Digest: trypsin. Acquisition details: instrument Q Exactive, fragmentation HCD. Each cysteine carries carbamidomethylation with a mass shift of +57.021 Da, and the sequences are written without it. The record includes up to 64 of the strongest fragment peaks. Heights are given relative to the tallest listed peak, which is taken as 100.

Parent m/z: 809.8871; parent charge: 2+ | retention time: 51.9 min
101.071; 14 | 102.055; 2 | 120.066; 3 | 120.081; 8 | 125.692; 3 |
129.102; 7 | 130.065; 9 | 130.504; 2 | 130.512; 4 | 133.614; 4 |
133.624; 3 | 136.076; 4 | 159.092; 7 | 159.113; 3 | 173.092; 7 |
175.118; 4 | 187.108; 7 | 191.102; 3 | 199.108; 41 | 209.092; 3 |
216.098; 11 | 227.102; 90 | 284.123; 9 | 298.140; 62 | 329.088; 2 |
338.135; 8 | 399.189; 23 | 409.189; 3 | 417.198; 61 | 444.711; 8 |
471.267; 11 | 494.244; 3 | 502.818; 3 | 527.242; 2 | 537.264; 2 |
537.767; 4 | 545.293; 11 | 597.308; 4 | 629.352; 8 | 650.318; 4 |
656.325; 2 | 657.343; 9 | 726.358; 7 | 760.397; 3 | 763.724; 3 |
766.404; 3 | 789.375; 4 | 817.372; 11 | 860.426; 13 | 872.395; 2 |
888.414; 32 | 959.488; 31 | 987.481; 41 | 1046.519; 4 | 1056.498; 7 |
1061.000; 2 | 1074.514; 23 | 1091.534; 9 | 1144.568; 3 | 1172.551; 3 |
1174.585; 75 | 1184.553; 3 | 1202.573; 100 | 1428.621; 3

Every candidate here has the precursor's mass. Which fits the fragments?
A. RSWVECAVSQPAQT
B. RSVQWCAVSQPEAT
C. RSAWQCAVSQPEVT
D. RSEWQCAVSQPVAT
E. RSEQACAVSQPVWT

B, peptide RSVQWCAVSQPEAT. Matched b and y ions: 1 for A, 14 for B, 1 for C, 2 for D and 1 for E.

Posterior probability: 99%
Identified fragments:
ion	m/z
b10	1202.57
int(PE)	227.10
a10	1174.59
int(PEA)	298.14
y4	417.20
int(PE-28)	199.11
b8	987.48
b7	888.41
a8	959.49
b9	1074.51
y4-18	399.19
immonium Q	101.07
int(SQ)	216.10
b6	817.37
b4	471.27
b5	657.34
b7^2	444.71
a5	629.35
int(SV)	187.11
b9-18	1056.50
y2-18	173.09
immonium W	159.09
b11^2	650.32
a9	1046.52
b9^2	537.77
int(SV-28)	159.11
b8^2	494.24
int(PE-18)	209.09
y2	191.10
y1	120.07
b10-18	1184.55
y5-18	527.24
y1-18	102.06